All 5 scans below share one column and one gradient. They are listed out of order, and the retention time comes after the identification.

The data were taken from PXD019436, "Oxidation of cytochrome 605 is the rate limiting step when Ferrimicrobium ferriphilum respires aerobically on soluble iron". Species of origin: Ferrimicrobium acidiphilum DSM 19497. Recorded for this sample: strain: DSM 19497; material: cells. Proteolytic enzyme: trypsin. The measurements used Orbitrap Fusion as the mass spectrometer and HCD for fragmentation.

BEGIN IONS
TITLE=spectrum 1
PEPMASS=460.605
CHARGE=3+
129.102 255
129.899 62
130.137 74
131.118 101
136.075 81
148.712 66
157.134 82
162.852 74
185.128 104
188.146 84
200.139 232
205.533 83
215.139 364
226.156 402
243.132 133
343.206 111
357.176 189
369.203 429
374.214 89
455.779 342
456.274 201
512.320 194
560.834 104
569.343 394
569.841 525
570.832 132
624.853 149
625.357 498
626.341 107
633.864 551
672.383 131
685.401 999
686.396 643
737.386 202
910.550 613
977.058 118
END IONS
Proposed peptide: LQ[+0.9840]NLPKPTIAQR
Estimated confidence: 98%
Fragment annotation: y(6) 685.40; y(8) 910.55; y(11)(2+) 633.86; y(10)(2+)+i 569.84; y(11)-NH3(2+) 625.36; int PK 226.16; y(10)(2+) 569.34; a(2) 215.14; y(8)(2+) 455.78; y(9)(2+) 512.32; b(3) 357.18; y(11)-H2O(2+) 624.85; b(2) 243.13; y(6)(2+) 343.21; int IA 185.13; y(10)-NH3(2+) 560.83; y(3) 374.21; int IA-CO 157.13
Retention time: 23.9 min

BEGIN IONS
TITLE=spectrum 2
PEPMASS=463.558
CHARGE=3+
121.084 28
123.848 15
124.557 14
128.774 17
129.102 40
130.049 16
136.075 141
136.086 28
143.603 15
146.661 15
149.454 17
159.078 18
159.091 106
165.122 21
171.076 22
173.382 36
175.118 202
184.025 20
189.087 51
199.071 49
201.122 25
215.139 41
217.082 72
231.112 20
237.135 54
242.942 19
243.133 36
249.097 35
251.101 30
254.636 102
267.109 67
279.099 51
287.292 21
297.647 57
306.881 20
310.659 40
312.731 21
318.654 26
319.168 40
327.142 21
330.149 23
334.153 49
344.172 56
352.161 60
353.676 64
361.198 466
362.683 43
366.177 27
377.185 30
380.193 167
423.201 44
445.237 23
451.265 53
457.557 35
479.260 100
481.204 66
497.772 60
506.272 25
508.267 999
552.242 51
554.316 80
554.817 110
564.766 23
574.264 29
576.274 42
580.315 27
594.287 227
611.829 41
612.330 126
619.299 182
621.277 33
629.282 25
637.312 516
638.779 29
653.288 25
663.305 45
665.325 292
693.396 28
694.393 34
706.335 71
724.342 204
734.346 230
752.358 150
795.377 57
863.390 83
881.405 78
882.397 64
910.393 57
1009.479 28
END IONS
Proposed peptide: LEHVDASEFWR
Estimated confidence: 99%
Fragment annotation: y(3) 508.27; y(4) 637.31; y(2) 361.20; b(6) 665.33; b(7)-H2O 734.35; b(5) 594.29; y(5) 724.34; y(1) 175.12; y(4)-H2O 619.30; b(3) 380.19; b(7) 752.36; immonium W 159.09; y(3)(2+) 254.64; b(4) 479.26; b(8)-H2O 863.39; b(8) 881.41; int SE 217.08; y(5)-H2O 706.34; int EH 267.11; int EHVD 481.20; int HVD 352.16; y(6) 795.38; b(5)(2+) 297.65; y(2)-NH3 344.17; int HV 237.14; a(4) 451.27; int SE-CO 189.09; int FW 334.15; int SE-H2O 199.07; int HVDA 423.20; b(5)-H2O 576.27; a(2) 215.14; b(2) 243.13; precursor-H2O(3+) 457.56; int EH-H2O 249.10; y(8) 1009.48; int EHV 366.18; y(10)-H2O(2+) 629.28; y(9)-H2O(2+) 564.77; int AS 159.08
Retention time: 30.7 min

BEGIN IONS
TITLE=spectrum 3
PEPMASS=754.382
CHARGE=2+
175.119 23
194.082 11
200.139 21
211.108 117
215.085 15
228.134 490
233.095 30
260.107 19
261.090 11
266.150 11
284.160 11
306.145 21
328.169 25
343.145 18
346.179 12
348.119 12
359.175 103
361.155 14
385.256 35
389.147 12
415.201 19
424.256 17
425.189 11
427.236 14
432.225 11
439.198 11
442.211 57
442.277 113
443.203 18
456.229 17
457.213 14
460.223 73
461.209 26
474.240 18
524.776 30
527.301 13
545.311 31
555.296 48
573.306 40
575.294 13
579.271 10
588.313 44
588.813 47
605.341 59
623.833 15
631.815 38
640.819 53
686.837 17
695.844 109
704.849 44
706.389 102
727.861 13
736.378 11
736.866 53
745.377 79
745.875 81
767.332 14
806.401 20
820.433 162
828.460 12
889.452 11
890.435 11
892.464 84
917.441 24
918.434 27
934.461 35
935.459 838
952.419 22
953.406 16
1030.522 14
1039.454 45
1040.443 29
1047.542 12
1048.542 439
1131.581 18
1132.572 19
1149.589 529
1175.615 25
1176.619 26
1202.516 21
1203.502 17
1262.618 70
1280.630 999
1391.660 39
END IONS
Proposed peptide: VQMTLN[+0.9840]NTYGPLR
Estimated confidence: 99%
Fragment annotation: y(11) 1280.63; y(8) 935.46; y(10) 1149.59; b(2) 228.13; y(9) 1048.54; y(7) 820.43; b(2)-NH3 211.11; y(4) 442.28; y(12)-H2O(2+) 695.84; b(3) 359.18; y(6) 706.39; precursor-NH3(2+) 745.88; precursor-H2O(2+) 745.38; b(4) 460.22; y(11)-H2O 1262.62; y(5) 605.34; b(4)-H2O 442.21; y(11)(2+) 640.82; b(5)-H2O 555.30; y(5)-NH3 588.31; y(12)(2+) 704.85; b(5) 573.31; y(12)-NH3 1391.66; y(11)-H2O(2+) 631.82; y(3) 385.26; a(5) 545.31; int MT 233.10; y(9)(2+) 524.78; y(8)-NH3 918.43; int MTLN[+0.9840] 461.21; int MTL-H2O 328.17; y(8)-H2O 917.44; y(1) 175.12; a(2) 200.14; int QM 260.11; y(10)-NH3 1132.57; int QMTL 474.24; y(10)-H2O 1131.58; int QMT-H2O 343.15; int MT-H2O 215.09; int QMT 361.16; y(10)(2+) 575.29; int MTL 346.18; a(4) 432.23
Retention time: 32.3 min

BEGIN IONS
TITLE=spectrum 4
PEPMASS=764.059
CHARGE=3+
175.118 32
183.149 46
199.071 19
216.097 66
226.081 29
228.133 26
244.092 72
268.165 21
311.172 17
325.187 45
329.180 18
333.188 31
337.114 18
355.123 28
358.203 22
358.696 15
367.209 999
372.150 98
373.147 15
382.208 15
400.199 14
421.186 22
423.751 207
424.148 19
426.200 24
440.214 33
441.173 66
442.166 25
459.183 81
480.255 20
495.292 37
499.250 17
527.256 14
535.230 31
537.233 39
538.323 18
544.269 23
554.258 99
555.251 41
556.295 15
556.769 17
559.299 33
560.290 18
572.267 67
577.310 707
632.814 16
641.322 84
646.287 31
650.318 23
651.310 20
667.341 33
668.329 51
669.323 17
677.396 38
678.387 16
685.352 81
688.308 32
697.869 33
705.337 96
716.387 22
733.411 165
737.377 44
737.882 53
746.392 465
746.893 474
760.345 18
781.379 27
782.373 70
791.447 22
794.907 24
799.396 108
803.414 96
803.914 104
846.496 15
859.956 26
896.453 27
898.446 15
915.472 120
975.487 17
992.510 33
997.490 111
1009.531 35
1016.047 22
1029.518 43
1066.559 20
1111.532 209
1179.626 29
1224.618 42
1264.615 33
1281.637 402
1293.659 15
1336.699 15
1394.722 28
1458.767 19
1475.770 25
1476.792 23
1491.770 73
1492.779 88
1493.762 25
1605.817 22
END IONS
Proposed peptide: NEQSLLNPIGINC[+47.9847]IRPFGTR
Estimated confidence: 90%
Fragment annotation: y(6)(2+) 367.21; y(5) 577.31; y(13)(2+)+i 746.89; y(13)(2+) 746.39; y(11) 1281.64; y(9) 1111.53; y(7)(2+) 423.75; y(6) 733.41; y(8) 997.49; b(7) 799.40; y(14)(2+)+i 803.91; b(5)-H2O 554.26; b(3) 372.15; y(14)(2+) 803.41; y(13)+i 1492.78; y(11)(2+) 641.32; b(4) 459.18; b(6) 685.35; y(13) 1491.77; b(2) 244.09; b(7)-NH3 782.37; b(5) 572.27; a(2) 216.10; b(4)-H2O 441.17; y(13)-NH3(2+) 737.88; b(6)-NH3 668.33; int LNP 325.19; y(10) 1224.62; int PIGIN 495.29; b(9) 1009.53; y(5)-H2O 559.30; b(6)-H2O 667.34; y(12)(2+) 697.87; b(9)-NH3 992.51; y(11)-NH3 1264.62; y(1) 175.12; y(3) 333.19; int NC[+47.9847]IR 535.23; int PIGINC[+47.9847] 646.29; b(2)-H2O 226.08; b(3)-NH3 355.12; y(12) 1394.72; b(8) 896.45; b(7)-H2O 781.38; y(15)(2+) 859.96; int LN 228.13; y(14)-NH3(2+) 794.91; a(5) 544.27; y(6)-H2O(2+) 358.20; int C[+47.9847]IR 421.19; y(6)-NH3 716.39; y(14) 1605.82; int PIG 268.17; b(10) 1066.56; y(4) 480.26; int QSL 329.18; int QSL-H2O 311.17; y(8)(2+) 499.25; y(11)-NH3(2+) 632.81; int NPIG 382.21; y(6)-NH3(2+) 358.70; y(7) 846.50
Retention time: 44.9 min

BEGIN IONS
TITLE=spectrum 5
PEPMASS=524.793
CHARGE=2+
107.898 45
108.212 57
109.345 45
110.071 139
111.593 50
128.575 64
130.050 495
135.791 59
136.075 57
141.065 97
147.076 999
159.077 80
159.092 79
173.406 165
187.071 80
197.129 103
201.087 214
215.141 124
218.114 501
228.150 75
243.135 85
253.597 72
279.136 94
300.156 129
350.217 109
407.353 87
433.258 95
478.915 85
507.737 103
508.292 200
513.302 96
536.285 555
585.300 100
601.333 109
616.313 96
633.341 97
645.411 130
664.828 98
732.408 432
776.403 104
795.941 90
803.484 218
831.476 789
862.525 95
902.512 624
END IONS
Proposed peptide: GEIVHPVVAQ
Estimated confidence: 99%
Fragment annotation: y(1) 147.08; b(8) 831.48; b(9) 902.51; b(5) 536.29; y(2) 218.11; y(1)-NH3 130.05; b(7) 732.41; a(8) 803.48; y(2)-NH3 201.09; a(5) 508.29; immonium H 110.07; b(3) 300.16; int EI-CO 215.14; int IVH 350.22; int PV 197.13; b(6) 633.34; y(5) 513.30; int VHPV 433.26; y(8) 862.53; int EI 243.14; a(2) 159.08; b(2) 187.07
Retention time: 24.5 min